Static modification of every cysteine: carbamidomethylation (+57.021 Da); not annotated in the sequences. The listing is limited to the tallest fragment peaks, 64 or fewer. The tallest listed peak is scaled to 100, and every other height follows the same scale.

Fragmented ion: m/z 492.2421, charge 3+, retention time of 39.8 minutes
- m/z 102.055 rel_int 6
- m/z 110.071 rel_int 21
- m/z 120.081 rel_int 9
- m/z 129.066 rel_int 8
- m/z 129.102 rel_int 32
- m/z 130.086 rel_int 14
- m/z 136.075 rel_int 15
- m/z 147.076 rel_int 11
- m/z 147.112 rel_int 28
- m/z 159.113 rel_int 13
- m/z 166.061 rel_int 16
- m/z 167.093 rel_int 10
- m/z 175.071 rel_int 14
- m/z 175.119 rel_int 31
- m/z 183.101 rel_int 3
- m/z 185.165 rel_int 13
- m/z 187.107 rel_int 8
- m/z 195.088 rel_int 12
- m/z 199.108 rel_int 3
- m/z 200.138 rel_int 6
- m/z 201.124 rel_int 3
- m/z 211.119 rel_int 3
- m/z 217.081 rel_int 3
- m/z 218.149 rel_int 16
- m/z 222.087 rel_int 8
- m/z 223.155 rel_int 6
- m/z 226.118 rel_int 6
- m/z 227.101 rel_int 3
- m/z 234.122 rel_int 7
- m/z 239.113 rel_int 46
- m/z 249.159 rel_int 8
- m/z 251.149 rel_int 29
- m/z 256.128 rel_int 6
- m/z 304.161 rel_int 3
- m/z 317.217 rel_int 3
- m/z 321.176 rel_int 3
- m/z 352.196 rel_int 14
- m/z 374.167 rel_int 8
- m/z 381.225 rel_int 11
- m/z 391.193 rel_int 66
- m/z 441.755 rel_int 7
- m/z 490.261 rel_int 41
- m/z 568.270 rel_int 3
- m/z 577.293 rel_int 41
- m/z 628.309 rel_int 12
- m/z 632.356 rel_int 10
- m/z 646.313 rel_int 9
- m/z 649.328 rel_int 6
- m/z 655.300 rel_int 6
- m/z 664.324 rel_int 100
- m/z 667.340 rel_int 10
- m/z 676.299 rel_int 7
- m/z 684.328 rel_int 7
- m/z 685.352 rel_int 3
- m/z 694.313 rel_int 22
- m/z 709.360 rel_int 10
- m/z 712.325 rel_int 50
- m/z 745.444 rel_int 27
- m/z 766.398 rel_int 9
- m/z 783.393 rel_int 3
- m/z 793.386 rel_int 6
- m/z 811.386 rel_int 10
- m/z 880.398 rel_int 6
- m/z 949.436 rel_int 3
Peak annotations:
- imm E, 102.055
- imm H, 110.071
- int. SS-CO, 147.076
- int. VS-CO, 159.113
- int. SS, 175.071
- y1, 175.119
- int. VS, 187.107
- int. HT-CO, 211.119
- int. SE, 217.081
- a2, 223.155
- int. HT, 239.113
- b2, 251.149
- y2, 304.161
- b3, 352.196
- y3-NH3, 374.167
- y3, 391.193
- y4, 490.261
- y5, 577.293
- y6-H2O, 646.313
- b6, 655.300
- y6, 664.324
- a7, 684.328
- b7-H2O, 694.313
- b7, 712.325
- a8, 783.393
- b8-H2O, 793.386
- b8, 811.386
Peptide call: IHTTSDGVSSVSER - 99%
PTMs: none
Precursor error: -1.0 ppm
Stretches of unproven order: I1-H2, T4-D6

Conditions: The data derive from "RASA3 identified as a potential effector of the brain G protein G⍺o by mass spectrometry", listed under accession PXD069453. Sample: Mus musculus. Sample conditions: material: whole brain lysate immunoprecipitate; treatment: anti-Gαo IP, GTPγS; dose: 100 µM nucleotide; extract: gel plug in-gel tryptic digest. Digested with trypsin. Instrument = Q Exactive Plus.